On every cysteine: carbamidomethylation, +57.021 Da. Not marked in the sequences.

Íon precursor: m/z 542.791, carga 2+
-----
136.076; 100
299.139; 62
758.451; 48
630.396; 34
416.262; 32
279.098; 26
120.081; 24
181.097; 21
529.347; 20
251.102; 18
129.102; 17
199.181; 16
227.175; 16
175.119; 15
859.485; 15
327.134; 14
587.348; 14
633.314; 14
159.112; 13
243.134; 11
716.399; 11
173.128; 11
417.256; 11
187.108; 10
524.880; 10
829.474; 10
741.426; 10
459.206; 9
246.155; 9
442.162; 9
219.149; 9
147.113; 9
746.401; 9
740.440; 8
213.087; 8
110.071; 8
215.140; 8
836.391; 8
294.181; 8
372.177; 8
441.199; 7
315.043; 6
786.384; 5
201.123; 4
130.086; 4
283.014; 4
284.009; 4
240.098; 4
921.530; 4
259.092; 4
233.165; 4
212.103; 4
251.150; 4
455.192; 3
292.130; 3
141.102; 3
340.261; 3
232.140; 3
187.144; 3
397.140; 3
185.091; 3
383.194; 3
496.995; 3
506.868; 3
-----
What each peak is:
136.08 immonium Y
175.12 y1
187.14 internal-TL-CO
215.14 internal-TL
246.16 y2
292.13 internal-YQ
299.14 a2
327.13 b2
416.26 y4
455.19 b3
529.35 y5
630.40 y6
740.44 y7-H2O
741.43 y7-NH3
758.45 y7
Putative peptide: YYQTLGLAR [99%]
Mods: none; Elemental formula: C50H77N13O14; Matched intensity: 46%; Organism: Homo sapiens; Observed mass: 1083.567 Da; Residues whose order the peaks leave open: G6-L7

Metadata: Sample: Homo sapiens. These are HCD spectra.